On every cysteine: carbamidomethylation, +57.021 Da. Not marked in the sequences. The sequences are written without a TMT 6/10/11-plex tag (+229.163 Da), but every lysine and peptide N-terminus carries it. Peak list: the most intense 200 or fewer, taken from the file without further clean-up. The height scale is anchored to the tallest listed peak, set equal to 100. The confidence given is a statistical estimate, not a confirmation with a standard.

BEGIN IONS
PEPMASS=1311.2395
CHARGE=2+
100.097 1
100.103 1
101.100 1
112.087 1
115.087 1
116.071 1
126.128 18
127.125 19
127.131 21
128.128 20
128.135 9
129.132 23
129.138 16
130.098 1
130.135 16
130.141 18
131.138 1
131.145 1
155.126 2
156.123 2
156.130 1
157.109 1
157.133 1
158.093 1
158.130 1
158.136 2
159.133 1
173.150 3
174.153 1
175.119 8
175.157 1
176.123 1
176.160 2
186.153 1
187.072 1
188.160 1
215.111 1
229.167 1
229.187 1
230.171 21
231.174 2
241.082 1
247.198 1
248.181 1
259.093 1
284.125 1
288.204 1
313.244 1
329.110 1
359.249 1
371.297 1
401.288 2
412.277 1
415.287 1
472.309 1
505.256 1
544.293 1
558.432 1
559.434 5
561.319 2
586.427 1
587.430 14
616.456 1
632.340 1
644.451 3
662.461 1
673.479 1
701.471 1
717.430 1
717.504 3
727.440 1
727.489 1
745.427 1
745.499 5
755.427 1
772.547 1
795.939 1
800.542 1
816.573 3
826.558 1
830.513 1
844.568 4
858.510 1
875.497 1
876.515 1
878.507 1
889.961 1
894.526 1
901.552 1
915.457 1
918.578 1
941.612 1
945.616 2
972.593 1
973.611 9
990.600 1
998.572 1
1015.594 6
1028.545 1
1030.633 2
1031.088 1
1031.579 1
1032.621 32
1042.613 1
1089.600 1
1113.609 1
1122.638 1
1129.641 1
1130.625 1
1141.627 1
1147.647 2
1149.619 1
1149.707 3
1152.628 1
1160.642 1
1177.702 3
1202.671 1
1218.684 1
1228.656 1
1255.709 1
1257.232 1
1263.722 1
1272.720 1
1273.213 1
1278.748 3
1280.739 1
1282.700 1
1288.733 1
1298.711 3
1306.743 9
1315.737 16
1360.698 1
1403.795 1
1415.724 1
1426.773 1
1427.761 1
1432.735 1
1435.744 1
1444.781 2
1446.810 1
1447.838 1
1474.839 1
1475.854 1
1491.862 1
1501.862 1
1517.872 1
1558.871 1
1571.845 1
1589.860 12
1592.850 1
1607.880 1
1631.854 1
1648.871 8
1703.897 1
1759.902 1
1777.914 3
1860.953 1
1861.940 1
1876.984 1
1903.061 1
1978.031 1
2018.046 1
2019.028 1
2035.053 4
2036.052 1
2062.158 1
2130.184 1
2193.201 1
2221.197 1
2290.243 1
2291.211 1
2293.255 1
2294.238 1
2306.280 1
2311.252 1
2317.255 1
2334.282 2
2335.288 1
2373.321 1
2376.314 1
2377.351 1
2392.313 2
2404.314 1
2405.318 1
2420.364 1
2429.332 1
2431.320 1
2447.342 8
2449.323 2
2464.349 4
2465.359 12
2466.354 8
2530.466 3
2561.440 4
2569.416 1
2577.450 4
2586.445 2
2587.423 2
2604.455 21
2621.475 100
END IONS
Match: KGTVEGFEPADNKCLLR
Confidence: very strong
Next best: none found
Mods: only the fixed ones
Elemental formula: C107[13C]12H196N27[15N]3O33S
Theoretical neutral mass: 2620.4615 Da
Error: +1.1 ppm
Cleavages seen: 16 of 16
Source protein: Signal recognition particle 14 kDa protein (SRP14, P37108)
Protein's organism: Homo sapiens
Stretches of unproven order: none
Identified fragments: 112.087 immonium R-NH3, 126.128 reporter, 127.125 reporter, 127.131 reporter, 128.128 reporter, 128.135 reporter, 129.132 reporter, 129.138 reporter, 130.135 reporter, 130.141 reporter, 131.138 reporter, 131.145 reporter, 157.109 y1-H2O, 158.093 y1-NH3, 175.119 y1, 176.123 y1 iso1, 187.072 internal-EG, 230.171 whole tag, 231.174 whole tag iso1, 284.125 internal-PAD, 288.204 y2, 401.288 y3, 472.309 internal-NK, 544.293 y4-NH3, 559.434 a1, 561.319 y4, 587.430 b1, 616.456 a2, 632.340 internal-NKC, 644.451 b2, 717.504 a3, 727.489 b3-H2O, 745.427 internal-NKCL, 745.499 b3, 755.427 internal-PADNK, 816.573 a4, 826.558 b4-H2O, 844.568 b4, 901.552 y5-NH3, 915.457 internal-PADNKC, 918.578 y5, 945.616 a5, 973.611 b5, 1015.594 y6-NH3, 1030.633 b6, 1031.088 b13(2+), 1032.621 y6, 1129.641 y7-H2O, 1130.625 y7-NH3, 1147.647 y7, 1149.707 a7, 1177.702 b7, 1218.684 y8, 1278.748 a8, 1288.733 b8-H2O, 1298.711 y9-NH3, 1306.743 b8, 1315.737 y9, 1403.795 b9, 1426.773 y10-H2O, 1427.761 y10-NH3, 1444.781 y10, 1474.839 b10, 1475.854 b10 iso1, 1571.845 b11-H2O, 1589.860 b11, 1631.854 y12-NH3, 1648.871 y12, 1703.897 b12, 1759.902 y13-H2O, 1777.914 y13, 1876.984 y14, 1978.031 y15, 2035.053 y16, 2036.052 y16 iso1, 2193.201 a14, 2221.197 b14, 2306.280 a15, 2317.255 b15-NH3, 2334.282 b15, 2335.288 b15 iso1, 2429.332 b16-H2O, 2447.342 b16, 2621.475 p

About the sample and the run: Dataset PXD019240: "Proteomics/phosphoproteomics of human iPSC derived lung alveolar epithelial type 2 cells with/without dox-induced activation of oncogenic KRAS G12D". organism=Homo sapiens. The sample: strain: iPSC line with NKX2-1 GFP and SFTPC tdTomato reporters; material: iPSC-derived alveolar epithelial type 2 cells; genotype: doxycycline-inducible KRAS G12D in AAVS1; extract: whole proteome; tmt mix: doxycycline vs vehicle. Cleaved with trypsin. The instrument used was Q Exactive HF-X. Fragment m/z values are singly charged equivalents where a charge could be assigned, and as recorded otherwise.